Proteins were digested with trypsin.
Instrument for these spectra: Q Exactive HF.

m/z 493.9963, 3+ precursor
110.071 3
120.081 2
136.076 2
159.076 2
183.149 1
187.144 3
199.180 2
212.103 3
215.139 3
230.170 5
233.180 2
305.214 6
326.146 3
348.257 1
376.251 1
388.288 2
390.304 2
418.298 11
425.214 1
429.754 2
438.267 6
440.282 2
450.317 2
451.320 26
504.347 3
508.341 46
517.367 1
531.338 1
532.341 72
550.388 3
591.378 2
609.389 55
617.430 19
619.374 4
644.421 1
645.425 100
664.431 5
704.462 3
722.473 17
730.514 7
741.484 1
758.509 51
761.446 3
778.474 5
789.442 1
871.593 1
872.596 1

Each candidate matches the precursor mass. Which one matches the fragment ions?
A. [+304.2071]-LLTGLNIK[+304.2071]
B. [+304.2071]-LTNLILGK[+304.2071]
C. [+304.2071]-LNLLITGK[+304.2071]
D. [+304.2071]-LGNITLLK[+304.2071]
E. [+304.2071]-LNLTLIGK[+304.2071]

C fits best.

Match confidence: almost certain, 99%
Peak labels: 451.320 y1 +K[+304.2071] | 508.341 y2 +G | 609.389 y3 +T | 722.473 y4 +I | 418.298 b1 +[+304.2071]-L | 532.341 b2 +N | 645.425 b3 +L | 758.509 b4 +L | 871.593 b5 +I | 591.378 y3-H2O | 704.462 y4-H2O | 741.484 b4-NH3 | 390.304 a1 | 504.347 a2 | 617.430 a3 | 730.514 a4 | 159.076 internal-TG | 187.144 internal-IT-CO | 215.139 internal-IT | 305.214 intact tag